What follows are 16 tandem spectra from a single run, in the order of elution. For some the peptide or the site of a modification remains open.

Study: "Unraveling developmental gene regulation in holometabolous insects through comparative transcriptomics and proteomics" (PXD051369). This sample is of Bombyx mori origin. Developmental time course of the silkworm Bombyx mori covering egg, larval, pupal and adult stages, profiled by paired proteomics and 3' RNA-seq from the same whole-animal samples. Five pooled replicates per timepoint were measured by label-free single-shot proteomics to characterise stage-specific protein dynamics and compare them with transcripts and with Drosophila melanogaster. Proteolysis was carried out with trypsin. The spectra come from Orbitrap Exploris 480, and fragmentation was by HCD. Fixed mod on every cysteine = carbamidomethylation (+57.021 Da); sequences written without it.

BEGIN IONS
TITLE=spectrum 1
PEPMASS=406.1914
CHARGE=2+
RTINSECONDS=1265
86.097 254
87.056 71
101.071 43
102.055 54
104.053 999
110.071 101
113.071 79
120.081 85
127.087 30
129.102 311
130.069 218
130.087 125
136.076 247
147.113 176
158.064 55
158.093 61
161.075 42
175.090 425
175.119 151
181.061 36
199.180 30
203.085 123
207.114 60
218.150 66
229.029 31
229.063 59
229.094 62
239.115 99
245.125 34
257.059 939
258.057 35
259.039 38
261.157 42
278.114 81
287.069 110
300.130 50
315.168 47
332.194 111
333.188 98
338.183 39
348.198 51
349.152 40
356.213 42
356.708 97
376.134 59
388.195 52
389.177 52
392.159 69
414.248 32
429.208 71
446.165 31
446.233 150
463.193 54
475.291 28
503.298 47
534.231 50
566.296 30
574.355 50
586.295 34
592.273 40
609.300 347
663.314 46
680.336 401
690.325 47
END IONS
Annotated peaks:
147.11 y1+
218.15 y2+
332.19 y3+
446.23 y4+
609.30 y5+
680.34 y6+
203.09 b2+
129.10 y1-H2O+
130.09 y1-NH3+
315.17 y3-NH3+
429.21 y4-NH3+
592.27 y5-NH3+
663.31 y6-NH3+
175.09 a2+
229.09 internal NN
278.11 internal YN
300.13 internal NNA
349.15 internal AYN
392.16 internal YNN
463.19 internal AYNN
87.06 imm. N
104.05 imm. M
136.08 imm. Y
Best candidate: MAYNNAK [0.99]
Modified residues: none
Mass error: -1.4 ppm

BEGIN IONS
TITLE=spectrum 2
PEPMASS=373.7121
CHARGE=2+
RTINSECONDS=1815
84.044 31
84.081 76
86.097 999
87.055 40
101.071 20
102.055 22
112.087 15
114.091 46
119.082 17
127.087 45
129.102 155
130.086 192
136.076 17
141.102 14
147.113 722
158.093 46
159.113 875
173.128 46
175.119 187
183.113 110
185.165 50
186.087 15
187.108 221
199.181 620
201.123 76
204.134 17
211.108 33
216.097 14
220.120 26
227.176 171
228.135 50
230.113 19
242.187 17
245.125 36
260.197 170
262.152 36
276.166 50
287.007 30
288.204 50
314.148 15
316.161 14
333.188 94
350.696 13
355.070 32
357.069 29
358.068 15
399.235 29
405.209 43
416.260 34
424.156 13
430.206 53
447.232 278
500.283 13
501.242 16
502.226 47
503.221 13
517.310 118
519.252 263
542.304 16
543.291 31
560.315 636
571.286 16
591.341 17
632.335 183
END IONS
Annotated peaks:
175.12 y1+
262.15 y2+
333.19 y3+
447.23 y4+
560.32 y5+
187.11 b2+
158.09 y1-NH3+
245.13 y2-NH3+
316.16 y3-NH3+
430.21 y4-NH3+
542.30 y5-H2O+
543.29 y5-NH3+
159.11 a2+
186.09 internal NA
228.14 internal LN
86.10 imm. L/I
87.06 imm. N
112.09 imm. R-NH3
Best candidate: SVLNASR [0.90]
Modified residues: none
Mass error: +1.9 ppm

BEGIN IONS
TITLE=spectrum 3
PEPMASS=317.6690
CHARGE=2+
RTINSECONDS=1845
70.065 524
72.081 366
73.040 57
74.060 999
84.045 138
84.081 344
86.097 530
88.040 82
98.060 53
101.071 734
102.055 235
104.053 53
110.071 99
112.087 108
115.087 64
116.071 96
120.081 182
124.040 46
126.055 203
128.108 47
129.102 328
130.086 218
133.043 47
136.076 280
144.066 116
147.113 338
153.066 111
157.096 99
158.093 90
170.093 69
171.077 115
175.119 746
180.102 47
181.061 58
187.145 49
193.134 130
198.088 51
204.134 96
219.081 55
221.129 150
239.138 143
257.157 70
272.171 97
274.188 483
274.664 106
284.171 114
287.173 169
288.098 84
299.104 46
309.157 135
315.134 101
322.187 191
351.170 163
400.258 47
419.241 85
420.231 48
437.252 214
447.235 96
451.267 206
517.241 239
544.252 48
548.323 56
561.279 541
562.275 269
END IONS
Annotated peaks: no assignments
Best candidate: unassigned

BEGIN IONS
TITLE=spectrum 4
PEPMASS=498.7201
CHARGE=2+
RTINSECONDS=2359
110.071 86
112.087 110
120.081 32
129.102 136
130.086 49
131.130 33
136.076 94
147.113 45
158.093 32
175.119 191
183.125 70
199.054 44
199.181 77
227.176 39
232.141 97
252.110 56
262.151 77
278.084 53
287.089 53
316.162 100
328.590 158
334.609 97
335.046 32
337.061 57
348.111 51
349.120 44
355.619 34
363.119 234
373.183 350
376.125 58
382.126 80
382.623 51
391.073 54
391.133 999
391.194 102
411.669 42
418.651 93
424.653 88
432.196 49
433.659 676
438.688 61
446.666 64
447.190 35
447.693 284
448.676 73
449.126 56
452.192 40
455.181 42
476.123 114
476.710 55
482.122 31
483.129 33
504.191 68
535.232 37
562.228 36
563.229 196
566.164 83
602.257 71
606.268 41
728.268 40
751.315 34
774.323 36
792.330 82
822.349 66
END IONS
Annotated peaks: no assignments
Best candidate: unknown

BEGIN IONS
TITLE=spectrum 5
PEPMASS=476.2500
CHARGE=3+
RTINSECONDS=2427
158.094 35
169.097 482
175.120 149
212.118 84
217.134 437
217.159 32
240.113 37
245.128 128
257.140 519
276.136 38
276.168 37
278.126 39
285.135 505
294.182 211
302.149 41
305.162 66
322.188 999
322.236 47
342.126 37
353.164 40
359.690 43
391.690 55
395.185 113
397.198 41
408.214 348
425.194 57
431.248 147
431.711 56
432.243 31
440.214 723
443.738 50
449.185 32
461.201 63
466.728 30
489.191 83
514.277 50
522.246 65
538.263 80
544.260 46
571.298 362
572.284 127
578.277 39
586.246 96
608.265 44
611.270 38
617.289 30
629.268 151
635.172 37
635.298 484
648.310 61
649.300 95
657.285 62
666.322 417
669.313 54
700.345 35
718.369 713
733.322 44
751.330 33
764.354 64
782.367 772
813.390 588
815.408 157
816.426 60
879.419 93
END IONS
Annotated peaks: no assignments
Best candidate: none found
Several fragments fit a peptide of similar m/z: APFGM[Oxidation]HFK (2+, m/z 475.73): b2+ 169.10, y2+ 294.18, y4+ 578.28, y5+ 635.30, b6+ 657.29, y6+ 782.37, y7+ 879.42

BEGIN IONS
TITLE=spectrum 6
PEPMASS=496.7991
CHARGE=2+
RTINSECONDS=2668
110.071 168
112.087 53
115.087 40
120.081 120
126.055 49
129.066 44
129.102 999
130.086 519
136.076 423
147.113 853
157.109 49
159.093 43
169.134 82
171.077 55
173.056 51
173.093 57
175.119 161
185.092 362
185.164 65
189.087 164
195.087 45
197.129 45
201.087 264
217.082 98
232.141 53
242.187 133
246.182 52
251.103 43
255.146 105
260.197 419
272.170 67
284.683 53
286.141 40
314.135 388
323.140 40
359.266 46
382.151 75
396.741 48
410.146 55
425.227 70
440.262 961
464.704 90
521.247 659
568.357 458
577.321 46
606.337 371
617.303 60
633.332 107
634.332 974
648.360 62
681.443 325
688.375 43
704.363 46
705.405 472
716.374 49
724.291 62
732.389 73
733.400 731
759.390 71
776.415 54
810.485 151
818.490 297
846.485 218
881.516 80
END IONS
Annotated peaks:
147.11 y1+
260.20 y2+
359.27 y3+
521.25 b4+
634.33 b5+
733.40 b6+
846.49 b7+
129.10 y1-H2O+
130.09 y1-NH3+
242.19 y2-H2O+
617.30 b5-NH3+
716.37 b6-NH3+
606.34 a5+
705.41 a6+
818.49 a7+
251.10 internal YS
112.09 imm. R-NH3
136.08 imm. Y
Best candidate: RYSNIVLK [0.75] or something else [0.25]

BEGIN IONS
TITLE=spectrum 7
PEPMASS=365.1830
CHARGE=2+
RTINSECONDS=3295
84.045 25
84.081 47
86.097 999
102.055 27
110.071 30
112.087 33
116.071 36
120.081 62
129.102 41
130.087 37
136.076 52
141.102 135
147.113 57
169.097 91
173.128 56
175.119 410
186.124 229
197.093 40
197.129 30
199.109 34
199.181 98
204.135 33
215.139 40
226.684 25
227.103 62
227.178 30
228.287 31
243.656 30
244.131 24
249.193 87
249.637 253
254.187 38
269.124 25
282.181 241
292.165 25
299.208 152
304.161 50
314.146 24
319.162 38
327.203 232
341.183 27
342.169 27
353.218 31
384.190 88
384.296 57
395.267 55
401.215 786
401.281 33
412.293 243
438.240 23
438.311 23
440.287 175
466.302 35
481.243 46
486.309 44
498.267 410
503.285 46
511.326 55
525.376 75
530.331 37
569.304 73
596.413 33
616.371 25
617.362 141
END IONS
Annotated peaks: no assignments
Best candidate: unidentified

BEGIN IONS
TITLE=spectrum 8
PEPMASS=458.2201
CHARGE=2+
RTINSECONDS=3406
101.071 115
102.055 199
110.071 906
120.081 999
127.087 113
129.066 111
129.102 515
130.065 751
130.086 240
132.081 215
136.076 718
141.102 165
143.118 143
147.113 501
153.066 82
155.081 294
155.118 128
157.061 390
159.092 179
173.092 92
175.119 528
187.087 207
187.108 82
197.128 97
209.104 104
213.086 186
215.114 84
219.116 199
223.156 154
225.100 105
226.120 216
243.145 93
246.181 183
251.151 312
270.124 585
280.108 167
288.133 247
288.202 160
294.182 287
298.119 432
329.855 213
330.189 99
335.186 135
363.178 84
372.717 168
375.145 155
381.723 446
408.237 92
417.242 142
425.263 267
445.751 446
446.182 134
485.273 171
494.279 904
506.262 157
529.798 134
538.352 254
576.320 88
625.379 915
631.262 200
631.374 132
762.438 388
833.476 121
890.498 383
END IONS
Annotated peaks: no assignments
Best candidate: unidentified
Several fragments fit a peptide of similar m/z: EWAPGAHSLHLR (3+, m/z 458.57): y1+ 175.12, y2+ 288.20, y3+ 425.26, y5+ 625.38, y6+ 762.44, y7+ 833.48, y8+ 890.50

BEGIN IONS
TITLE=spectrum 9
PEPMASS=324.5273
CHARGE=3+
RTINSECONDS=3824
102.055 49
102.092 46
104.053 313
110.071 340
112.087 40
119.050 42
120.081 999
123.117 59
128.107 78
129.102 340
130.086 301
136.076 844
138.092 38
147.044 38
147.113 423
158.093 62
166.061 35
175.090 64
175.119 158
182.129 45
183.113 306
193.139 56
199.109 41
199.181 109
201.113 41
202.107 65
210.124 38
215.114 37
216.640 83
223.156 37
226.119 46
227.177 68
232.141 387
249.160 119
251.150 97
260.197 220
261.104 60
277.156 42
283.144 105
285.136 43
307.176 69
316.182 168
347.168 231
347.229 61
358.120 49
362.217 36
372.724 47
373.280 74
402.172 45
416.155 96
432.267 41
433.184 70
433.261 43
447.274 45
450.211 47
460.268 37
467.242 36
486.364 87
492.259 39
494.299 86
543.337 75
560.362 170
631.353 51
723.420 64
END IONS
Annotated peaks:
147.11 y1+
260.20 y2+
347.23 y3+
494.30 y4+
631.35 y5+
316.18 y5++
372.72 y6++
129.10 y1-H2O+
130.09 y1-NH3+
307.18 y5-H2O++
210.12 b2-H2O+
460.27 b4-H2O+
110.07 imm. H
120.08 imm. F
Best candidate: QVLHFSIK [0.98]
Modified residues: none
Mass error: +0.1 ppm

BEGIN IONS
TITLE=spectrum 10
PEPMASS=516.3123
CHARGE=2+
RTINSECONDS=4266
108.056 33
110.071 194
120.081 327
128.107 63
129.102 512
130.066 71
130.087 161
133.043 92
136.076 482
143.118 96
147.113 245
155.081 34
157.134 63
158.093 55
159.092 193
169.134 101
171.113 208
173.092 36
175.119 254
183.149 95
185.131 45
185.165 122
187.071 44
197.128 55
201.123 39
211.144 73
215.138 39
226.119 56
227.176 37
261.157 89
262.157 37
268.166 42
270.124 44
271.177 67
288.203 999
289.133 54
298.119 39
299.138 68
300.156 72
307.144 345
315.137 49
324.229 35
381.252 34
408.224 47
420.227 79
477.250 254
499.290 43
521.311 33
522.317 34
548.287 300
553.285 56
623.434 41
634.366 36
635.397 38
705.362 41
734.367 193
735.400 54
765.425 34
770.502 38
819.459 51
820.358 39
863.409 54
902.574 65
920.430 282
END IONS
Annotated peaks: no assignments
Best candidate: unassigned
Several fragments fit a peptide of similar m/z: LGEWAGLCK (2+, m/z 517.26): y1+ 147.11, b2+ 171.11, b3+ 300.16, y2+ 307.14, y3+ 420.23, y4+ 477.25, y5+ 548.29, y6+ 734.37, y7+ 863.41, y8+ 920.43

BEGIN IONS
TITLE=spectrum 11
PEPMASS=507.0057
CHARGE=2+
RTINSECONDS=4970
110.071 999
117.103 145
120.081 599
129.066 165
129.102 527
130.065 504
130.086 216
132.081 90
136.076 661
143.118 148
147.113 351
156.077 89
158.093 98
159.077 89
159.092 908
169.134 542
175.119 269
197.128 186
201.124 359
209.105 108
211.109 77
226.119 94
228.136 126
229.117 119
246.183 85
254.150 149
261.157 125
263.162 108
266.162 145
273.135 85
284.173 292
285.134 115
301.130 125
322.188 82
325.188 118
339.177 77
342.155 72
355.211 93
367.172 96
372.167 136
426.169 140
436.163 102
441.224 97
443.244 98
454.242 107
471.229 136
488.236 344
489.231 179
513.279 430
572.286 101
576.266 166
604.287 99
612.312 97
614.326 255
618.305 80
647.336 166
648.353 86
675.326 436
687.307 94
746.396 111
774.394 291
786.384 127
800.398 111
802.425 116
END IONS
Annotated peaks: no assignments
Best candidate: no peptide assigned

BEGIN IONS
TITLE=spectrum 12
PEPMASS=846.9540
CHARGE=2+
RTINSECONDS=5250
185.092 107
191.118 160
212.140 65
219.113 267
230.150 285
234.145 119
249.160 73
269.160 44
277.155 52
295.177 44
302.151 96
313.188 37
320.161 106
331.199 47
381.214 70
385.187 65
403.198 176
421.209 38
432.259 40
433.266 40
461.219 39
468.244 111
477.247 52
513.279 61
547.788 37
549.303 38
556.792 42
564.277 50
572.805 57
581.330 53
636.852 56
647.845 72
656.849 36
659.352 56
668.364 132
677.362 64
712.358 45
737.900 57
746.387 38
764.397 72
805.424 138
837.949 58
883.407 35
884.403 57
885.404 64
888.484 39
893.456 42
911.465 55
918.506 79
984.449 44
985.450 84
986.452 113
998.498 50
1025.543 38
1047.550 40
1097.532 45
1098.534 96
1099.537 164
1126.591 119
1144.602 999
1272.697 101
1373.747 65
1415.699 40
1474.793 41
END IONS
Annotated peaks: no assignments
Best candidate: unidentified

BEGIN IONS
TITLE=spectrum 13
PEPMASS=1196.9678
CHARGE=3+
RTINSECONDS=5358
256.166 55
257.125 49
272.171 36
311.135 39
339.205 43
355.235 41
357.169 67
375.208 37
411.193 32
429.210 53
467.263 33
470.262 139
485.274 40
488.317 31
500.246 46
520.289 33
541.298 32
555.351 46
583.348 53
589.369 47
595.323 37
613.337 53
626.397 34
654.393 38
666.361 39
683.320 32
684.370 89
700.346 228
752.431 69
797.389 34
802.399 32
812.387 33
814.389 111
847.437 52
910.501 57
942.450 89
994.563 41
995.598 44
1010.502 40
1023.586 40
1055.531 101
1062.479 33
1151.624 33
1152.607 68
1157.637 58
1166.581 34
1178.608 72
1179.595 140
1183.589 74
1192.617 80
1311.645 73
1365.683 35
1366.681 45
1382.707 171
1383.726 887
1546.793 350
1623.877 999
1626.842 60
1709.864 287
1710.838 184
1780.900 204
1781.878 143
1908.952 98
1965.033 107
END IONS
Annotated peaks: no assignments
Best candidate: unassigned

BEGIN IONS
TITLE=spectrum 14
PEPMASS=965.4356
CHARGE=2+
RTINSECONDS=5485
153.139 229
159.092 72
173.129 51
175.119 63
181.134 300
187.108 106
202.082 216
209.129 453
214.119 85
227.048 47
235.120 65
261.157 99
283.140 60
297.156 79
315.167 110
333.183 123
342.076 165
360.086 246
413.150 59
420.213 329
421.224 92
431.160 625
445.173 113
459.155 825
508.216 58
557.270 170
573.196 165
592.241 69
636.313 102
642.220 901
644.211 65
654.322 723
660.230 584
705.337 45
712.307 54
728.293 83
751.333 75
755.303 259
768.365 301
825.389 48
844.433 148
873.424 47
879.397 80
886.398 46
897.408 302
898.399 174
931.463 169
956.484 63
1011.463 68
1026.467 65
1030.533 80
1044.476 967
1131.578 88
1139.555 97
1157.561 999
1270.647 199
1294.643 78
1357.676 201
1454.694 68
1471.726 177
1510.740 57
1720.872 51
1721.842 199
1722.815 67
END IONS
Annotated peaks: no assignments
Best candidate: no peptide assigned

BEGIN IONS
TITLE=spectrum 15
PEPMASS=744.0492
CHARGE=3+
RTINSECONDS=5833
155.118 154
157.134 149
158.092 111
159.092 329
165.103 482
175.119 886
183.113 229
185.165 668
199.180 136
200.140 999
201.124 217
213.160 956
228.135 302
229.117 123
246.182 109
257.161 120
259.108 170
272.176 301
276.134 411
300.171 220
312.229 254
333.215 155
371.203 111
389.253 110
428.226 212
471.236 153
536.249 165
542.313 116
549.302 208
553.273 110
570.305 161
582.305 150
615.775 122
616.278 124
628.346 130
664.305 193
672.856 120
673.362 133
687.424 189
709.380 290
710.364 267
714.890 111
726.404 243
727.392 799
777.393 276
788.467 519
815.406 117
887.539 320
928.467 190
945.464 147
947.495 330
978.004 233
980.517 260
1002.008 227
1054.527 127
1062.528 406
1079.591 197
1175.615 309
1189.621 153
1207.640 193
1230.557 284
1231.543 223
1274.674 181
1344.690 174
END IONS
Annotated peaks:
175.12 y1+
389.25 y3+
687.42 y6+
788.47 y7+
887.54 y8+
582.31 b5+
1230.56 b11+
615.78 b11++
978.00 b18++
158.09 y1-NH3+
616.28 b11++ 13C
Best candidate: YPIHAPSGYEDIVTNAIITR [0.90]
Modified residues: none
Mass error: -7.7 ppm

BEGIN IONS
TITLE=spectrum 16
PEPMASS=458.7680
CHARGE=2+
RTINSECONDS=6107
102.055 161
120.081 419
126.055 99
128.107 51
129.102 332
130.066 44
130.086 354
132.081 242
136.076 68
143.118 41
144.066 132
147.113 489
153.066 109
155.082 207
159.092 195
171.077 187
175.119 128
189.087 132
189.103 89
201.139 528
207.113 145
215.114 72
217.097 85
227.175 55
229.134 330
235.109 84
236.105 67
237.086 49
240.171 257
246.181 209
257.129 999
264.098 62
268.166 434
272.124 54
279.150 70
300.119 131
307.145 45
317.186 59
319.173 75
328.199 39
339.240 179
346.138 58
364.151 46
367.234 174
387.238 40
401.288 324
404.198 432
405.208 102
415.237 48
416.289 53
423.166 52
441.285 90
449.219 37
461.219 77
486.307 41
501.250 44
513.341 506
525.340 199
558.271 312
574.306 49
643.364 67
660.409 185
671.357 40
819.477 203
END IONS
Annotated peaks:
147.11 y1+
246.18 y2+
416.29 y4+
501.25 b5+
558.27 b6+
671.36 b7+
129.10 y1-H2O+
130.09 y1-NH3+
643.36 a7+
Best candidate: MINAAGIVK [0.35] or SYIHGLVK [0.15] or something else [0.50]